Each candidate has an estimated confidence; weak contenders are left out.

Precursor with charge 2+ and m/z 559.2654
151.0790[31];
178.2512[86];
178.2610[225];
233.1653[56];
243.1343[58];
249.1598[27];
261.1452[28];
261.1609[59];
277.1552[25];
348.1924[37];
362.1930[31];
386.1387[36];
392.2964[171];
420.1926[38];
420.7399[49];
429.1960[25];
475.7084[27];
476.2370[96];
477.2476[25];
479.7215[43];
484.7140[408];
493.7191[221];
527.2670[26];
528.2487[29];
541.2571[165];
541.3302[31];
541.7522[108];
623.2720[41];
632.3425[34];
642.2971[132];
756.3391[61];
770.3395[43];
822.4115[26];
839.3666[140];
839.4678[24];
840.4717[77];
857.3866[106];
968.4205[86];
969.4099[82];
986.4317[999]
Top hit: FLSFM[Oxidation]NTEL (secure, 99%)
Formula: C51H76N10O16S; Calculated mass: 1116.5161 Da; Matched intensity: 49%; Source protein: Protein S100-A11 (S100A11, P31949); Residues: 39-47; Precursor neutral mass: 1116.516 Da; Stretches of unproven order: F1-L2
Labelled peaks: {"b(8)": 986.4317, "b(5)": 642.2971, "b(7)": 857.3866, "y(4)": 476.2370, "b(8)-H2O": 968.4205, "b(8)-NH3": 969.4099, "b(6)": 756.3391, "b(2)": 261.1609, "y(2)-H2O": 243.1343, "a(2)": 233.1653, "y(6)": 770.3395, "y(5)": 623.2720, "b(3)": 348.1924, "y(3)": 362.1930, "y(2)": 261.1452, "p-CH4SO^2+": 527.2670, "b(4)-H2O": 477.2476}

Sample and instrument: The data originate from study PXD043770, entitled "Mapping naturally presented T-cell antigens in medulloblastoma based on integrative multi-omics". The sample derives from Homo sapiens. Experimental condition: material: brain tumor tissue; clinical group: medulloblastoma; extract: HLA class I immunoprecipitation (W6/32). Digestion enzyme: none used. Acquisition: CID on Orbitrap Fusion Lumos.